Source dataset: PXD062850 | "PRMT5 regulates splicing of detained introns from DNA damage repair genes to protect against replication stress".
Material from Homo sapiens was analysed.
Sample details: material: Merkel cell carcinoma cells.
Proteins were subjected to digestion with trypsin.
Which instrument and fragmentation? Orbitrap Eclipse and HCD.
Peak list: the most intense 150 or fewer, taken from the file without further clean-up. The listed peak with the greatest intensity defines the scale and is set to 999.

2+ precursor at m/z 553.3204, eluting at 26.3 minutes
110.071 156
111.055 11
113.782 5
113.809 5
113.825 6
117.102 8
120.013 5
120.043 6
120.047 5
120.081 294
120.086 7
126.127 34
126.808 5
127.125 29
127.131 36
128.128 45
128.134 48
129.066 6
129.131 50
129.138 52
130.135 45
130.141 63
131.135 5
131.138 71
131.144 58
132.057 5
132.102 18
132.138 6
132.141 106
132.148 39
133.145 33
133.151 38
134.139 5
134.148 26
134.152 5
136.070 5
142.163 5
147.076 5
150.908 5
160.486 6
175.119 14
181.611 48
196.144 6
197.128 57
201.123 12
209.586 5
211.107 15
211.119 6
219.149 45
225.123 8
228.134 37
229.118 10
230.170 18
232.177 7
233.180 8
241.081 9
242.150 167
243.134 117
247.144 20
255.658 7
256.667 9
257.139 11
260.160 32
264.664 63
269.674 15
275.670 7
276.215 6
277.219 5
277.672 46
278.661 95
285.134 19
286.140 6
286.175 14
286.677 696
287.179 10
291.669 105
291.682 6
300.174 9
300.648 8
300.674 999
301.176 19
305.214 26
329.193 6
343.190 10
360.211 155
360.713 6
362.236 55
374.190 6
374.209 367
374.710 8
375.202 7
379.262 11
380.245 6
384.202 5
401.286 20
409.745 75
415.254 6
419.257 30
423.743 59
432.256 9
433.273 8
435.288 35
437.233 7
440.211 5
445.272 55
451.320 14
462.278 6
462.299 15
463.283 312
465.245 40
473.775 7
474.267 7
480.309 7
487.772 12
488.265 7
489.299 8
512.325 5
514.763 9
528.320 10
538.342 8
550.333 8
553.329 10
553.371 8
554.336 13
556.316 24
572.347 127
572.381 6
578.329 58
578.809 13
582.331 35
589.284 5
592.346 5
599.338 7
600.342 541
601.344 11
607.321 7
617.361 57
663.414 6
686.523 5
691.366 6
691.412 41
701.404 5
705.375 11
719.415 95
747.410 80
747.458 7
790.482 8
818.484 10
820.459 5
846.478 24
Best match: [+304.2071]-GTHFVQL
Reliability: 0.98
Modifications: a TMTpro tag on the N-terminus; Molecular formula: C45[13C]7H81N11[15N]2O13; Calculated monoisotopic mass: 1104.6252 Da; Precursor mass error: +0.9 ppm; Matched intensity: 52%; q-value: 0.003; Protein: Methylcrotonoyl-CoA carboxylase beta chain, mitochondrial (MCCC2, Q9HCC0); Taxon: Homo sapiens; Specificity: one end was not made by the enzyme; Residues the ladder does not order: none
Peak labels: 110.071 is immonium H, 120.081 is immonium F, 126.127 is tag reporter, 127.125 is tag reporter, 127.131 is tag reporter, 128.128 is tag reporter, 128.134 is tag reporter, 129.131 is tag reporter, 129.138 is tag reporter, 130.135 is tag reporter, 130.141 is tag reporter, 131.135 is tag reporter, 131.138 is tag reporter, 131.144 is tag reporter, 132.138 is tag reporter, 132.141 is tag reporter, 132.148 is tag reporter, 133.145 is tag reporter, 133.151 is tag reporter, 134.148 is tag reporter, 134.152 is tag reporter, 219.149 is FV-CO internal, 228.134 is VQ internal, 242.150 is y2-H2O+, 243.134 is y2-NH3+, 247.144 is FV internal, 257.139 is HF-CO internal, 260.160 is y2+, 285.134 is HF internal, 286.140 is HF internal isotope, 305.214 is intact tag, 362.236 is b1+, 374.209 is b4++, 374.710 is b4++ isotope, 375.202 is FVQ internal, 384.202 is HFV internal, 423.743 is b5++, 435.288 is a2+, 445.272 is b2-H2O+, 463.283 is b2+, 487.772 is b6++, 572.347 is a3+, 582.331 is b3-H2O+, 600.342 is b3+, 601.344 is b3+ isotope, 719.415 is a4+, 747.410 is b4+, 818.484 is a5+, 846.478 is b5+